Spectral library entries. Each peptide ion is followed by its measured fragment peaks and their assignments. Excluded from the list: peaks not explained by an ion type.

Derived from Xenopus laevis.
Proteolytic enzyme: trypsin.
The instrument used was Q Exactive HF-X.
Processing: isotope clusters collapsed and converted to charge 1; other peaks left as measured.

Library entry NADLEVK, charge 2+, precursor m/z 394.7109
102.055: 16.3 (imm(E))
129.102: 66.2 (y1-H2O)
130.086: 48.8 (y1-NH3)
147.113: 100.0 (y1)
158.092: 78.7 (a2)
186.087: 20.1 (b2)
201.123: 11.4 (internal-DL-CO)
229.118: 12.1 (internal-DL)
246.181: 94.6 (y2)
357.213: 51.0 (y3-H2O)
358.159: 26.8 (internal-DLE)
375.223: 9.2 (y3)
429.199: 8.2 (internal-ADLE)
488.307: 49.7 (y4)
603.334: 57.1 (y5)
674.371: 32.7 (y6)
Confidence: 99%

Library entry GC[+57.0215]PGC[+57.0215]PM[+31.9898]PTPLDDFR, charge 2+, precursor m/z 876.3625
120.081: 2.0 (imm(F))
133.043: 11.1 (imm(C(cam)))
155.081: 6.3 (internal-PG)
175.119: 6.9 (y1)
190.064: 4.0 (a2)
218.059: 11.4 (b2)
258.089: 2.0 (internal-C[+57.0215]P)
261.090: 7.1 (internal-PM[+31.9898])
287.117: 17.5 (a3)
315.112: 40.6 (b3)
322.187: 44.6 (y2)
372.133: 4.0 (b4)
437.216: 9.6 (y3)
480.742: 1.5 (y8++)
504.171: 1.9 (a5)
532.164: 5.6 (b5)
552.240: 2.0 (y4)
575.195: 6.3 (internal-PGC[+57.0215]PM[+31.9898])
762.377: 28.5 (y6)
863.425: 1.6 (y7)
960.477: 64.1 (y8)
1123.505: 3.0 (y9)
1220.560: 100.0 (y10)
1380.590: 10.3 (y11)
1437.609: 3.7 (y12)
1534.663: 61.2 (y13)
Confidence: 90%

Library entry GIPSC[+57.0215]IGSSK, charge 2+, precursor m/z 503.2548
129.102: 18.6 (y1-H2O)
130.086: 5.9 (y1-NH3)
133.043: 2.1 (imm(C(cam)))
143.118: 43.8 (a2)
147.113: 11.5 (y1)
157.097: 7.1 (internal-PS-CO)
171.113: 6.6 (b2)
185.092: 8.1 (internal-PS)
234.145: 1.8 (y2)
246.127: 3.2 (internal-C[+57.0215]I-CO)
274.121: 1.9 (internal-C[+57.0215]I)
327.112: 3.8 (internal-PSC[+57.0215]-H2O)
345.122: 5.8 (internal-PSC[+57.0215])
378.198: 10.5 (y4)
409.198: 3.9 (y8-H2O++)
458.207: 1.7 (internal-IPSC[+57.0215])
473.274: 1.6 (y5-H2O)
491.282: 10.4 (y5)
651.313: 17.2 (y6)
720.334: 2.7 (y7-H2O)
738.345: 42.4 (y7)
817.388: 1.9 (y8-H2O)
835.398: 100.0 (y8)
Confidence: 99%